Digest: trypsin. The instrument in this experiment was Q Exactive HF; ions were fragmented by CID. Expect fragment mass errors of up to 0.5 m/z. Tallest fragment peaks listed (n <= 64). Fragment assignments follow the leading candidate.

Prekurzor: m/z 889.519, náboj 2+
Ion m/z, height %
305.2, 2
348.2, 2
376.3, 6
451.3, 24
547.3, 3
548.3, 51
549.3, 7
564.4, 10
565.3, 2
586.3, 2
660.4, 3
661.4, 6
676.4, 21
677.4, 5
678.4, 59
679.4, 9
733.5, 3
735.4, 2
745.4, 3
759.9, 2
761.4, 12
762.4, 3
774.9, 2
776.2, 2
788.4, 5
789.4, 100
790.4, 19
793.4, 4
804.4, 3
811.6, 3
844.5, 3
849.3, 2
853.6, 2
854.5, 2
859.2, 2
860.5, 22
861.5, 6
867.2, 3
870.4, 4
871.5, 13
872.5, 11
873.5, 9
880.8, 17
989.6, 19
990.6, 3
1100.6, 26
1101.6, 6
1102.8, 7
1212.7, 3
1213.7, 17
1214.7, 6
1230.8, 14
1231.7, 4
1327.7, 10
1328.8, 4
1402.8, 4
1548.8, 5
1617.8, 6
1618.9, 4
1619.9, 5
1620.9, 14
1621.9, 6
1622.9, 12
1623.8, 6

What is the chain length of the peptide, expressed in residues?
Peptide length = 11 residues.

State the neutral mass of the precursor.
The m/z less the proton mass (1.00728), all multiplied by 2, is 1777.023 Da.

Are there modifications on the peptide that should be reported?
Yes; a TMTpro tag on the N-terminus and a TMTpro tag on K11.

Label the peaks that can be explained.
348.2 = a1, 376.3 = b1, 451.3 = y1, 548.3 = b3, 549.3 = b3 M+1, 564.4 = y2, 565.3 = y2 M+1, 660.4 = y3-H2O, 661.4 = y3-NH3, 676.4 = b4, 677.4 = b4 M+1, 678.4 = y3, 679.4 = y3 M+1, 761.4 = a5, 789.4 = b5, 790.4 = b5 M+1, 793.4 = y4, 860.5 = a6, 871.5 = b6-NH3, 880.8 = prec-H2O++, 989.6 = y6, 990.6 = y6 M+1, 1100.6 = b8, 1101.6 = b8 M+1, 1102.8 = y7, 1212.7 = y8-H2O, 1213.7 = y8-NH3, 1230.8 = y8, 1231.7 = y8 M+1, 1327.7 = b10, 1402.8 = y10

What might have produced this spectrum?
{"[TMTpro]-AGDQLVPDNLK[TMTpro]": 0.99}

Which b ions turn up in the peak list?
b1, b3, b4, b5, b8 and b10.

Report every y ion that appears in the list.
y1, y2, y3, y4, y6, y7, y8 and y10.